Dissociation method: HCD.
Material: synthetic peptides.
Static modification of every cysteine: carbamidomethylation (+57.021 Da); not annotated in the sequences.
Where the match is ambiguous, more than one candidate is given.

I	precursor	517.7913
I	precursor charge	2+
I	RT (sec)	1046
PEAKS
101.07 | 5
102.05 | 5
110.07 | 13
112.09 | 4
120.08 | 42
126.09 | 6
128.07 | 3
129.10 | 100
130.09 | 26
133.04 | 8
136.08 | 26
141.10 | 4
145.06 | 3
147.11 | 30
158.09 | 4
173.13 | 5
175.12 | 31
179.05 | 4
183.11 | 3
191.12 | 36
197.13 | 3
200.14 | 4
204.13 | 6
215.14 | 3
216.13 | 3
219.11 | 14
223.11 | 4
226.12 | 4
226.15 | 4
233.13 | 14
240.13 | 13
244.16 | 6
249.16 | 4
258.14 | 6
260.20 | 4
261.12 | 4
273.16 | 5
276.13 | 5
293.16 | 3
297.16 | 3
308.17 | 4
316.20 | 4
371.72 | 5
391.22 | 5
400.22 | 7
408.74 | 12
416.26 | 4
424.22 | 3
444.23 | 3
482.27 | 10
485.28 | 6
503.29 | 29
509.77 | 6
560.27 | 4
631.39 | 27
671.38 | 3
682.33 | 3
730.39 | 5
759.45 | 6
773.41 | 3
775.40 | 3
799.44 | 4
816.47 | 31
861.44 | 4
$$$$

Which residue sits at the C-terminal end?
It is arginine (R).

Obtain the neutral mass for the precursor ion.
1033.568 Da, obtained as 2 × (m/z − 1.00728).

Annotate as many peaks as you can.
  101.07 immonium Q
  112.09 immonium R-NH3
  120.08 immonium F
  158.09 y1-NH3
  175.12 y1
  191.12 a2
  219.11 b2
  276.13 b3
  316.20 y5^2+
  371.72 y6-NH3^2+
  400.22 y7-NH3^2+
  408.74 y7^2+
  416.26 y3
  482.27 y8^2+
  485.28 y4-H2O
  503.29 y4
  631.39 y5
  759.45 y6
  799.44 y7-NH3
  816.47 y7

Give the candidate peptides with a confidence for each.
- AFGQKSQLR - confident

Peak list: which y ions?
y1, y3, y4, y5, y6, y7 and y8.

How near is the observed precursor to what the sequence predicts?
Referenced to the computed m/z of 517.7907, the error is +1.1 ppm.